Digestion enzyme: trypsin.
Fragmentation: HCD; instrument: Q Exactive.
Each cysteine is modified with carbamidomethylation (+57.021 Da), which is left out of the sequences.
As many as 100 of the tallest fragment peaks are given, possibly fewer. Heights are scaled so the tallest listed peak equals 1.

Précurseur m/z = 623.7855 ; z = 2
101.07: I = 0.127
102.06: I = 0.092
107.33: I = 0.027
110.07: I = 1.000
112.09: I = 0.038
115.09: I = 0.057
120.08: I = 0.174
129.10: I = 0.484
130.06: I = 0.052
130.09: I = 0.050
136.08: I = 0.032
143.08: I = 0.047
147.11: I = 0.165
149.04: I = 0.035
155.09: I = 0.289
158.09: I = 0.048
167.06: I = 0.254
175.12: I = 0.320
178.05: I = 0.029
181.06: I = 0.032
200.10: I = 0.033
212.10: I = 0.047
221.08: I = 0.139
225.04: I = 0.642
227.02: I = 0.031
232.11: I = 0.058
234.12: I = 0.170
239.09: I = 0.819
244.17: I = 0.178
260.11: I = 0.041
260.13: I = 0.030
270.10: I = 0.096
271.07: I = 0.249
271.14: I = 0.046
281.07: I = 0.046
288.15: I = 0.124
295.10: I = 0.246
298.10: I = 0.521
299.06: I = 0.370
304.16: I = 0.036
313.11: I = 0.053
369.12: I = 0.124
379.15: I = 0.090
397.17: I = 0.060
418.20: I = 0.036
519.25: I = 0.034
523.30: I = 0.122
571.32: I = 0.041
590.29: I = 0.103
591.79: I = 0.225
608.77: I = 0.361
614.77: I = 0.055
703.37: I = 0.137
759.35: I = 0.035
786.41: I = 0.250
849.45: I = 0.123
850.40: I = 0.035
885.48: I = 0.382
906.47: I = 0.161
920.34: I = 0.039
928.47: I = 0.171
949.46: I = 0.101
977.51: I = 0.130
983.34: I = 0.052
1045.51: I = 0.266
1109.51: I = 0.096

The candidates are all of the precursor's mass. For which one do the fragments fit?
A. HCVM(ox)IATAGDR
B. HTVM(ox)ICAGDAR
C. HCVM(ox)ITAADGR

A, peptide HCVM(ox)IATAGDR. Matches (b and y ions) = 11 for A, 3 for B and 9 for C.

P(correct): 0.99
Peak assignments: 110.07 (H immonium), 298.10 (b2), 885.48 (y9-CH4SO), 175.12 (y1), 1045.51 (y10-CH4SO), 786.41 (y8-CH4SO), 591.79 (p-CH4SO^2), 703.37 (y7), 590.29 (y6), 949.46 (y9), 270.10 (a2), 1109.51 (y10), 379.15 (b3-H2O), 397.17 (b3), 614.77 (p-H2O^2), 158.09 (y1-NH3), 112.09 (R-NH3 immonium), 418.20 (y4), 850.40 (y8), 519.25 (y5), 260.13 (y5^2)